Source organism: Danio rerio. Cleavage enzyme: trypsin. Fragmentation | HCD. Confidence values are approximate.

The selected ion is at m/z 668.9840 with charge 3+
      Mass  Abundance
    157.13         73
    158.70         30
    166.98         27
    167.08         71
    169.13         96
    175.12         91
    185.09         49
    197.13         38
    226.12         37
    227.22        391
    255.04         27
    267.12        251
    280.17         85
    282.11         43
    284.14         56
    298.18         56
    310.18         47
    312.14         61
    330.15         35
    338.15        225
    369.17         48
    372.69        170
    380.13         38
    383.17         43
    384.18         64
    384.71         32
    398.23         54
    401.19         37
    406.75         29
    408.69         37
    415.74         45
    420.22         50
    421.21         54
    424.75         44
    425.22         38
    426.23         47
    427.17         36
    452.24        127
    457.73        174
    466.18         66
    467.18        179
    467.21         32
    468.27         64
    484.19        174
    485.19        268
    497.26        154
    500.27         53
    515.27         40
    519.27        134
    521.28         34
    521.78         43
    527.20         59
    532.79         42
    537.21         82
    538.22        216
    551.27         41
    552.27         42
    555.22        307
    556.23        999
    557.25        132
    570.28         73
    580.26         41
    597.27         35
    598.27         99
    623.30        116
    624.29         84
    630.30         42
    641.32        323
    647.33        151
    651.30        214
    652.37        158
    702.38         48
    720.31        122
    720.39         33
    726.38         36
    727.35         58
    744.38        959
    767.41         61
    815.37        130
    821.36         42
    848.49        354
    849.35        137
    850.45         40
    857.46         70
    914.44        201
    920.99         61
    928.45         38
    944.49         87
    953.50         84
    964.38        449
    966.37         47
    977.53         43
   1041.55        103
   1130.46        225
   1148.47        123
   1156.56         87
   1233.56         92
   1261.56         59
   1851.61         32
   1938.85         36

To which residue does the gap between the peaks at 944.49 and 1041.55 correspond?
The gap comes to 97.06. The residue that fits is proline (P), residue mass 97.05.

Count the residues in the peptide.
Its length is 17 residues.

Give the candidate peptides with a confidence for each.
DRGPMYEDPSLPQGWTR
Estimated confidence: 0.99

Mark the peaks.
y1 175.12, internal PSL-H2O 280.17, internal PSL 298.18, y6++ 372.69, y7-H2O++ 420.22, y4 519.27, y9++ 521.28, y9++ isotope 521.78, b5 557.25, y10-NH3++ 570.28, y5-NH3 630.30, y5 647.33, b6 720.31, y6-NH3 727.35, y6 744.38, a7 821.36, b7 849.35, y7 857.46, y8 944.49, b8 964.38, y9 1041.55, b10-H2O 1130.46, b10 1148.47, a11 1233.56, b11 1261.56

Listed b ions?
b5, b6, b7, b8, b10 and b11.